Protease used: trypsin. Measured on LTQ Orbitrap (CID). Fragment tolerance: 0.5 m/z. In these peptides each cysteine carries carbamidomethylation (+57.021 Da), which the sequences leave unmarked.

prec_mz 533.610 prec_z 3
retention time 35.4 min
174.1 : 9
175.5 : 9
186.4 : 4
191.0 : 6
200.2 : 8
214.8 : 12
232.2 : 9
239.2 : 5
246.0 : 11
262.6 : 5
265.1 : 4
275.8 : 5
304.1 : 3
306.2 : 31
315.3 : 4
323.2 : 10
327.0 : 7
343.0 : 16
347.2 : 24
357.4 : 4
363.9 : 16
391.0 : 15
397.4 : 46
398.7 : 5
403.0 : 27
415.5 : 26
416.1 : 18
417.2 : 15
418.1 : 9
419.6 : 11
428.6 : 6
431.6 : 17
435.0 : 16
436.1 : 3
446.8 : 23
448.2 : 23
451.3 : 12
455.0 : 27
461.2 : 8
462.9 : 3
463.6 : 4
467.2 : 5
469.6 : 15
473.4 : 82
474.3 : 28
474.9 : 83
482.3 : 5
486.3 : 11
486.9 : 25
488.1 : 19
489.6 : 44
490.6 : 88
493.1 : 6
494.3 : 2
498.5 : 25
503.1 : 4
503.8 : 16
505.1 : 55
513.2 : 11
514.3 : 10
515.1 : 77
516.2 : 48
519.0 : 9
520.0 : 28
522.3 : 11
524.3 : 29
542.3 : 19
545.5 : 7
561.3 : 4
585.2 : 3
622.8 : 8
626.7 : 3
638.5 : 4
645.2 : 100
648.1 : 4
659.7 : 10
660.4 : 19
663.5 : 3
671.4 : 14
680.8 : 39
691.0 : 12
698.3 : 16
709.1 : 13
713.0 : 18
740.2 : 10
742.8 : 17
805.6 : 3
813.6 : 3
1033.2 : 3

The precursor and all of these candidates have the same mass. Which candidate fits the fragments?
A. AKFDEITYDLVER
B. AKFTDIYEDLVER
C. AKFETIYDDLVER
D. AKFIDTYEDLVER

Option A, AKFDEITYDLVER. Number of matched b and y ions: 15 for A, 13 for B, 12 for C and 12 for D.

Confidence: highly likely
Marked peaks: 505.1 is y8++; 397.4 is y6++; 403.0 is y3 or b7++; 347.2 is b3; 448.2 is y7++; 542.3 is b9++; 713.0 is b12++; 174.1 is b3++; 200.2 is b2; 626.7 is y10++; 304.1 is y2